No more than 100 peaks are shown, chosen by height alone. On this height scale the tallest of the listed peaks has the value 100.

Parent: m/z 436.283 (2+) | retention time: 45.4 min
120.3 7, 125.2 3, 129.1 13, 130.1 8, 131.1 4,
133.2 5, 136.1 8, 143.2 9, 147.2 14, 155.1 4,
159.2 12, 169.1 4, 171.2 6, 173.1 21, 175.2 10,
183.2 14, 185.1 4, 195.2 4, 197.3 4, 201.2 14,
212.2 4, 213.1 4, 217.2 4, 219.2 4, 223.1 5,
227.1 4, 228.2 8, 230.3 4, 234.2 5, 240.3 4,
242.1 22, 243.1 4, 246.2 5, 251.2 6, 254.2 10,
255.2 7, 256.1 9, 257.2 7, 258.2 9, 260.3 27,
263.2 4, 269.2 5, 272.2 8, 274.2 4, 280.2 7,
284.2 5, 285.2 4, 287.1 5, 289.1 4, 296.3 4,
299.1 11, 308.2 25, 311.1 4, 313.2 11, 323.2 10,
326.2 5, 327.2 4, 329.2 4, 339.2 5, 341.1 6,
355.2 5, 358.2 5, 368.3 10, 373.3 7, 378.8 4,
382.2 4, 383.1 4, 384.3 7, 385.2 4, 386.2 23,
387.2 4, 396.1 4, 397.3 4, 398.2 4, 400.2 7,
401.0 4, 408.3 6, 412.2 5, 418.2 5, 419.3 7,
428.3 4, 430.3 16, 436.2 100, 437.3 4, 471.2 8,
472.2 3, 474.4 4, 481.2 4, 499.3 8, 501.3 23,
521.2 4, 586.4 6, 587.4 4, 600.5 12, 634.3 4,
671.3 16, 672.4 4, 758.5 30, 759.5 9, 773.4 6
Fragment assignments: 147.2 y1+, 260.3 y2+, 373.3 y3+, 430.3 y4+, 501.3 y5+, 600.5 y6+, 671.3 y7+, 758.5 y8+, 201.2 b2+, 272.2 b3+, 499.3 b6+, 129.1 y1-H2O+, 183.2 b2-H2O+, 254.2 b3-H2O+, 173.1 a2+, 672.4 y7+ isotope, 759.5 y8+ isotope
Call: ISAVAGILK
Assignment confidence: 0.70
Lower-ranked matches: TGIQVLLK - 0.30

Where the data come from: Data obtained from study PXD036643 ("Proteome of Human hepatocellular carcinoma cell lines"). Sample from Homo sapiens. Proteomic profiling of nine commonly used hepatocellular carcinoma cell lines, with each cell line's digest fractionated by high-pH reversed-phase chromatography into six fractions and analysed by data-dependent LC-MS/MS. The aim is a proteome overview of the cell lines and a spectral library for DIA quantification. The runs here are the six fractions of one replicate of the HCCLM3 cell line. Experimental condition: run type: fraction series; strain: HCCLM3; material: cultured cells; health: hepatocellular carcinoma; medium: DMEM with 10% fetal bovine serum; extract: whole-cell lysate tryptic peptides, high-pH reversed-phase fractionated; fraction: 6. The protease used was trypsin. Run on Q Exactive HF, fragmented with HCD. Expect fragment mass errors of up to 0.5 m/z.